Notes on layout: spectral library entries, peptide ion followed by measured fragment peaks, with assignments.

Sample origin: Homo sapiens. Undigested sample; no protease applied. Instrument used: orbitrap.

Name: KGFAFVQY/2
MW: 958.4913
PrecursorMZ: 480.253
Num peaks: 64
110.071 7
111.044 4
119.049 5
120.081 42 immonium F
123.044 5
129.066 4
129.102 21
132.102 9
133.086 13
136.076 67 immonium Y
143.118 12
147.044 5
155.118 3
159.113 10
165.055 49
171.113 3
173.129 4
182.081 72 y1
183.149 6
184.073 65
186.124 5 b2
195.113 4
203.081 8
205.097 7 internal GF
212.140 3
219.113 9 internal FA
219.149 5 internal FV-CO
227.029 3
228.135 7 internal VQ
231.149 11
247.108 33
247.144 3 internal FV
276.135 24 internal GFA
292.129 33 y2-H2O
293.113 28 y2-NH3
305.197 3 a3
313.187 3
315.182 8 b3-H2O
324.192 4
333.192 14 b3
359.208 4
366.182 8 internal FAF
376.234 7 a4
378.181 5
387.238 3
395.207 7
404.229 34 b4
423.203 10 internal GFAF
444.224 6
458.277 4
475.304 3
503.297 7
506.276 5
523.302 36 a5
533.287 8 b5-H2O
551.297 100 b5
605.345 7
616.331 5
622.372 31 a6
650.365 35 b6
667.393 10
697.386 4
715.400 5
778.420 3 b7
How sure: confident

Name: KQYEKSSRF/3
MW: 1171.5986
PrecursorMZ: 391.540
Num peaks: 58
110.071 1
120.081 9 b2-H2O^2+
121.966 2
129.102 27
136.076 6 immonium Y
149.023 100
167.034 11
195.112 2
202.939 1
212.139 1
222.124 1
227.031 2
227.114 1
233.165 1
240.134 9 b2-NH3
246.124 2
247.108 5
251.128 3
262.152 1
264.135 2
265.119 2
274.119 1
275.103 1
277.096 6
296.895 2
312.677 1 y5^2+
315.894 3
331.173 2 internal SSR
349.183 7
368.193 1 y6-H2O^2+
368.972 1
403.198 2 b3-NH3
405.153 3
409.219 5 y3
422.743 1
431.707 1
458.730 1 y7^2+
471.304 6
474.212 4
477.277 2
478.238 1 y4-H2O
496.251 23 y4
506.235 1
514.248 1 y8-NH3^2+
532.241 1 b4-NH3
592.844 3
606.323 2
609.313 2
624.345 8 y5
657.366 1
735.377 1 y6-H2O
753.387 7 y6
772.437 1
786.410 2
879.431 5
916.452 1 y7
1026.486 4
1179.505 2
How sure: confident

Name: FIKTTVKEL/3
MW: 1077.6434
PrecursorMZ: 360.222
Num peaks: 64
110.071 4
120.081 100 immonium F
123.117 6
129.102 78
130.086 2
132.102 4 y1
133.086 3
136.076 11
165.055 3
166.086 2
169.086 2
173.128 2
182.081 2
183.150 2
185.092 2
193.138 2
195.113 2
196.133 2
202.107 11
203.081 3
227.029 2
228.171 4
233.165 6 a2
239.114 2
240.134 3
242.187 2
243.134 6 y2-H2O
245.150 2
258.145 2
284.161 4
284.683 5
285.181 8
307.154 2
325.165 2
342.155 2
343.234 2 internal IKT
351.554 1
367.259 4
385.238 2
389.239 11 y3
393.249 3
402.213 2
409.753 2
412.255 2
416.286 1
430.266 3 internal KTTV
458.260 2 internal TVKE
488.308 2 y4
541.298 3
553.370 4
559.308 4
569.363 4
573.342 1 b5-H2O
589.355 2 y5
649.437 2
651.381 1
669.451 5
672.394 2 y6-H2O
690.404 5 y6
721.358 5
741.436 15
818.496 2 y7
850.541 4
1121.994 2
How sure: confident